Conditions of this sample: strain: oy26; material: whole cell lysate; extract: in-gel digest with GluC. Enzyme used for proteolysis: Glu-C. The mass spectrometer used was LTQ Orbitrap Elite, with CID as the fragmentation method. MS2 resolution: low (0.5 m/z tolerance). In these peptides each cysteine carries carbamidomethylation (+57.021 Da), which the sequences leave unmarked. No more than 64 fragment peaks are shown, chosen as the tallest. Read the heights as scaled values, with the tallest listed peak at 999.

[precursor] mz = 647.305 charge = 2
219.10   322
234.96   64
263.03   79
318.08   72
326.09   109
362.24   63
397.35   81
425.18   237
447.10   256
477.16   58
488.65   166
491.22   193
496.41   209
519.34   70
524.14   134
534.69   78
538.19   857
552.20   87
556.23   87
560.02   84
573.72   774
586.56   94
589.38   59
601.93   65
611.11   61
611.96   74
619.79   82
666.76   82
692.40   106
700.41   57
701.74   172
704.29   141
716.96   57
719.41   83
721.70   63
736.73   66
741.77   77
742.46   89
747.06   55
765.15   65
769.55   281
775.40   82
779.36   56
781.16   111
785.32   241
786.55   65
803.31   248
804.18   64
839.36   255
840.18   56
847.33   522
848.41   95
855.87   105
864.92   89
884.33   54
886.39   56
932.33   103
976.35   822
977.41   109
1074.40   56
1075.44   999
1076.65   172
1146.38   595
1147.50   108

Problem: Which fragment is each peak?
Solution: 219.10 [y2+ +AE], 318.08 [y3+ +V], 447.10 [y4+ +E], 803.31 [y7+ +CPV], 932.33 [y8+ +E], 263.03 [b2+ +VY], 362.24 [b3+ +V], 491.22 [b4+ +E], 847.33 [b7+ +CPV], 976.35 [b8+ +E], 1075.44 [b9+ +V], 1146.38 [b10+ +A], 785.32 [y7-H2O+], 234.96 [a2+], 804.18 [y7+ isotope], 848.41 [b7+ isotope], 977.41 [b8+ isotope], 1147.50 [b10+ isotope]

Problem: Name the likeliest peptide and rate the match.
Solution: VYVECPVEVAE
Estimated confidence: confident